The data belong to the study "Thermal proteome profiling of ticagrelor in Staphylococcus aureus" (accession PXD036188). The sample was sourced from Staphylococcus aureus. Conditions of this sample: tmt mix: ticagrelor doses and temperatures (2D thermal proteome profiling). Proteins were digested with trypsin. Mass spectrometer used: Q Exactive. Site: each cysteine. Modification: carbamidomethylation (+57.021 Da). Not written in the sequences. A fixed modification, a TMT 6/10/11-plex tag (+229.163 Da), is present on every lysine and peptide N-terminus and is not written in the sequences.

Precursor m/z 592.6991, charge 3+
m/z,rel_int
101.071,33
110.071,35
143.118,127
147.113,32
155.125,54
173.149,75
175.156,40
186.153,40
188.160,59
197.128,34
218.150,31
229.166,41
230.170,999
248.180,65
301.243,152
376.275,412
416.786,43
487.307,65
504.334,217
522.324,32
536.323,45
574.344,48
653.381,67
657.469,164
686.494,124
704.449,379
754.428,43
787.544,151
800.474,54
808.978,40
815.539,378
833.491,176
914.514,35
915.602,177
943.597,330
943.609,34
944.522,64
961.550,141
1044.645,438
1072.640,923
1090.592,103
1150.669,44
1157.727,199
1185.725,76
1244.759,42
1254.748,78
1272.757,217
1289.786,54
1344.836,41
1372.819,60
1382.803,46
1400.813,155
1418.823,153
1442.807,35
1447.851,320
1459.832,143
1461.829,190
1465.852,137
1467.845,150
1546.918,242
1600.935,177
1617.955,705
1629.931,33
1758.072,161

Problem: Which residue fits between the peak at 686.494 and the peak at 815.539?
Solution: A residue mass of 129.043, that of glutamate (E), matches the observed gap of 129.045.

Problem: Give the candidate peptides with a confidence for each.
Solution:
  VKEQELSQK, 99%

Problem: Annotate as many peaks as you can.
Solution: 376.275 [y1], 504.334 [y2], 704.449 [y4], 833.491 [y5], 961.550 [y6], 1090.592 [y7], 1447.851 [y8], 686.494 [b2], 815.539 [b3], 943.597 [b4], 1072.640 [b5], 1185.725 [b6], 1272.757 [b7], 1400.813 [b8], 487.307 [y2-NH3], 574.344 [y3-NH3], 944.522 [y6-NH3], 1254.748 [b7-H2O], 1382.803 [b8-H2O], 301.243 [a1], 787.544 [a3], 915.602 [a4], 1044.645 [a5], 1157.727 [a6], 1244.759 [a7], 1372.819 [a8], 101.071 [immonium Q], 230.170 [cleaved tag]

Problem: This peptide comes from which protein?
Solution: Maebl (CNH36_09280, A0AAU8X150), residues 59 to 67 (shared; other genes: 23).

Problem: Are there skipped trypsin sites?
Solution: 1, after K2.

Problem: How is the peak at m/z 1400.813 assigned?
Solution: m/z 1400.813 is due to b8, that is, the first 8 residues (VKEQELSQ), charge 1+.

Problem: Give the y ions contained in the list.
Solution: y1, y2, y4, y5, y6, y7 and y8.